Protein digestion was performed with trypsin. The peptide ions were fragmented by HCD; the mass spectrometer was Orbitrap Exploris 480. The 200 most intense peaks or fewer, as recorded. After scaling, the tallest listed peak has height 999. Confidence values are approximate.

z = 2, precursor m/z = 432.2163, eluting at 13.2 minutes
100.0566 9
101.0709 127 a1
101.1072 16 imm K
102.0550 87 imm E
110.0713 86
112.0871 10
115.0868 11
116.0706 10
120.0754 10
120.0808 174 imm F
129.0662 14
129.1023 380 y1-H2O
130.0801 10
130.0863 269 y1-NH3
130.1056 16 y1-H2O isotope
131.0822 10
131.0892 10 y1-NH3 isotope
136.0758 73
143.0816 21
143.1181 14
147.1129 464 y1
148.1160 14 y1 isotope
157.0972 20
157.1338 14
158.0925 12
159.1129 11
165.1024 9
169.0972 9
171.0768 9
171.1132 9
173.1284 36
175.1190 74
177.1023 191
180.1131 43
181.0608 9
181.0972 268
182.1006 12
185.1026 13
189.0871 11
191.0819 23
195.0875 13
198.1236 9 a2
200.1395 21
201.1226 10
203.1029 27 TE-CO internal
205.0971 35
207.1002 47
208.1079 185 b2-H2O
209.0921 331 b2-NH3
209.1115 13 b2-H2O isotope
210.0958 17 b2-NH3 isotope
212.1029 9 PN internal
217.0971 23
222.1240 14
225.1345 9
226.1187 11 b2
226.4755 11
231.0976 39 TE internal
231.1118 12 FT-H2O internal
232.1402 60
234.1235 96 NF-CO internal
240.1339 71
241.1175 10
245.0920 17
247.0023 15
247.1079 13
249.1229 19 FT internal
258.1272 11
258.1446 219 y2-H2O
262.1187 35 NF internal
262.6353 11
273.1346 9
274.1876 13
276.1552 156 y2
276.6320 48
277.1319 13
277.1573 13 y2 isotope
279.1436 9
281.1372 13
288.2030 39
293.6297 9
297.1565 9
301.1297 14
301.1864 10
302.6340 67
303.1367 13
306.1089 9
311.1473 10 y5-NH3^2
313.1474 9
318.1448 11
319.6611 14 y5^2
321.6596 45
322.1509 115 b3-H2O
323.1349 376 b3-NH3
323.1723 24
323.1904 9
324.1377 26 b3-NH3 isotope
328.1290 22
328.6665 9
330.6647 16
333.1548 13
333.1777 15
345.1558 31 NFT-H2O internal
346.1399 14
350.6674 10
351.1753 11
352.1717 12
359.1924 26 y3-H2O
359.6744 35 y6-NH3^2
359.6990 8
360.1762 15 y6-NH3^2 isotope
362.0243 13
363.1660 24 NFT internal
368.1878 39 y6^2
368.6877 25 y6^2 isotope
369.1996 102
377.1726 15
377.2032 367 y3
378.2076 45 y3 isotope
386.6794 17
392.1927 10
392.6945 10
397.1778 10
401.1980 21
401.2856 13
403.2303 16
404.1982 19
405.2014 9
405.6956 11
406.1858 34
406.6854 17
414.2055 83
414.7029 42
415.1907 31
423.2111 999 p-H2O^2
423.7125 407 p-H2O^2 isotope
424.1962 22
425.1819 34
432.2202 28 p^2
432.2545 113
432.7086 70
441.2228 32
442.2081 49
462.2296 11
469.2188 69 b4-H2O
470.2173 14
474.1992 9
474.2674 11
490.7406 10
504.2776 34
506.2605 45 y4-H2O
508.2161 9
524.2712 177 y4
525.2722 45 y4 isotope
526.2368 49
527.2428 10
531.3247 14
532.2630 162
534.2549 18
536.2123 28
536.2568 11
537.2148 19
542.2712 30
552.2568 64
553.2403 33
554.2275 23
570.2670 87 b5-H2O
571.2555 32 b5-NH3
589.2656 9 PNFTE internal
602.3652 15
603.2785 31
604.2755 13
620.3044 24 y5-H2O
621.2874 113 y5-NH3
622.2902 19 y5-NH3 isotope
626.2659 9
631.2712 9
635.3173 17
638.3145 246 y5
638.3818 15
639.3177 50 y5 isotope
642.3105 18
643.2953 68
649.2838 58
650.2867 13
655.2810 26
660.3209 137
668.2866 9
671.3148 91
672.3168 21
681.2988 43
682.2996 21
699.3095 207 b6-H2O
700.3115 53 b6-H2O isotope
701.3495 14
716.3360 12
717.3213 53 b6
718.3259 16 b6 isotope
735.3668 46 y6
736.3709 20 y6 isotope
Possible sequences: {"QPNFTEK": "99%"}
Modified residues: none
Monoisotopic mass: 862.4185 Da
Precursor error: -0.5 ppm
Cleavages seen: 6 of 6
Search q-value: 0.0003
Order not fixed by the main ion series: none